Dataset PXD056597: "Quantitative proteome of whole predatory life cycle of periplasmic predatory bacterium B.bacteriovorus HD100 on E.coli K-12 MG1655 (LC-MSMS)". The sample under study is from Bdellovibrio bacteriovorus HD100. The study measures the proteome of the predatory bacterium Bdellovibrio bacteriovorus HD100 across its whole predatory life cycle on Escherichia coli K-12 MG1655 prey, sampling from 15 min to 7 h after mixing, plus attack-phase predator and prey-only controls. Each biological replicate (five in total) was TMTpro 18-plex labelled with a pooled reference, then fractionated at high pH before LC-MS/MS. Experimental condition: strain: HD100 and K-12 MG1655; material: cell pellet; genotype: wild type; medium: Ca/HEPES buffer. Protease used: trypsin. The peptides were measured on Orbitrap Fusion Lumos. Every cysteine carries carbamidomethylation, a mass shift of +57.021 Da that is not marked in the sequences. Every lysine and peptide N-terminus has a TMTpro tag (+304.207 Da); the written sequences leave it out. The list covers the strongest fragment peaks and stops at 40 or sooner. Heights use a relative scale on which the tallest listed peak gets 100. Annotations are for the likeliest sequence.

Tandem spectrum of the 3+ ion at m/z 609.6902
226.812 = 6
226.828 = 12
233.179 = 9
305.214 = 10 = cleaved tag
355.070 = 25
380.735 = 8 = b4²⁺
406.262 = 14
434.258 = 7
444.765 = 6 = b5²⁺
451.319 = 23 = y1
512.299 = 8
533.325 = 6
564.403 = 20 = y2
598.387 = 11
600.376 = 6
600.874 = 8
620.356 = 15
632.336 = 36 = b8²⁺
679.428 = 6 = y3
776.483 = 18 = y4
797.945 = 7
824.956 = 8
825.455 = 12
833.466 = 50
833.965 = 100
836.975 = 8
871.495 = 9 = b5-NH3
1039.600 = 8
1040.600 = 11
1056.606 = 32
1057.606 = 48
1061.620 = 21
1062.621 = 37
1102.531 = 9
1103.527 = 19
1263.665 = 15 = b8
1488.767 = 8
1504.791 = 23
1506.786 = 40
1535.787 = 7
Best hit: ALRDQYPDLK
How sure: very strong, 99%
Modified residues: only the fixed ones
Elemental formula: C70[13C]14H137N17[15N]4O23
Explained intensity: 21%
Bond coverage: 6 of 9
Stretches of unproven order: A1-D4